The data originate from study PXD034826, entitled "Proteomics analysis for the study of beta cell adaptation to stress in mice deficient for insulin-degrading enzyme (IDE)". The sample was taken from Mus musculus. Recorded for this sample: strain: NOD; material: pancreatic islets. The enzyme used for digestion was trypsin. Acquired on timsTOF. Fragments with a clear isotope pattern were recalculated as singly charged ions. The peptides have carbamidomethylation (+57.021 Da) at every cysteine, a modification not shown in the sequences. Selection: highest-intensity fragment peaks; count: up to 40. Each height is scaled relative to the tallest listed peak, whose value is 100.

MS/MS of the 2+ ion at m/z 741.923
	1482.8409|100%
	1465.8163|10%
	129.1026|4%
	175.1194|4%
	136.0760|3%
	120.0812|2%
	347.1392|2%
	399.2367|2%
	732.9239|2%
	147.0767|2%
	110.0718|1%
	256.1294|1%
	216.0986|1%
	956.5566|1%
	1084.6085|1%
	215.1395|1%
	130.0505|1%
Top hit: RLEQPNVAISLSR (0.90)
Molecular formula: C63H111N21O20 | Share of listed intensity explained: 79% | Bonds covered: 3 of 12 | Observed mass: 1481.831 Da | Residues the ladder does not order: R1-E3, P5-S12
Explained peaks: 175.1194 (y1) | 399.2367 (b3) | 732.9239 (precursor-H2O 2+) | 956.5566 (y9) | 1084.6085 (y10) | 1482.8409 (precursor)